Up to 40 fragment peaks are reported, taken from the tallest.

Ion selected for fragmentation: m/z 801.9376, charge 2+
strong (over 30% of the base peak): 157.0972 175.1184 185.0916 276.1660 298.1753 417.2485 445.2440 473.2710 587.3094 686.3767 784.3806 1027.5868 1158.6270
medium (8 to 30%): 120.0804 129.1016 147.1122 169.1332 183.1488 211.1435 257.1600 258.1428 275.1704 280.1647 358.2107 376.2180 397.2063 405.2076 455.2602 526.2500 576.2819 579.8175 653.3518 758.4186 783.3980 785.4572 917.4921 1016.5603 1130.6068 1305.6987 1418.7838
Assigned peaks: immonium F = 120.0804; y1-H2O = 129.1016; y1 = 147.1122; a2 = 157.0972; internal-PL-CO = 183.1488; b2 = 185.0916; internal-PL = 211.1435; y2-H2O = 257.1600; y2-NH3 = 258.1428; y2 = 275.1704; b3-H2O = 280.1647; b3 = 298.1753; y3-H2O = 358.2107; y3 = 376.2180; a4 = 417.2485; b4 = 445.2440; y4-H2O = 455.2602; y4 = 473.2710; b5 = 576.2819; y10++ = 579.8175; y5 = 587.3094; y11++ = 653.3518; y6 = 686.3767; y13++ = 758.4186; y7 = 785.4572; b8 = 917.4921; b9 = 1016.5603; y9 = 1027.5868; b10 = 1130.6068; y10 = 1158.6270; y11 = 1305.6987; y12 = 1418.7838
Putative peptide: SPLFMGK(+57.02)VVNPTQK
Certainty: 0.75
Neutral mass: 1601.861 Da

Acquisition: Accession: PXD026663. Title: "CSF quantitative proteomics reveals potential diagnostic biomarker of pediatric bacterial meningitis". The sample analysed here came from Homo sapiens. The sample: material: cerebrospinal fluid. Proteolytic enzyme: trypsin. The instrument was Q Exactive. Fragments with a clear isotope pattern were recalculated as singly charged ions.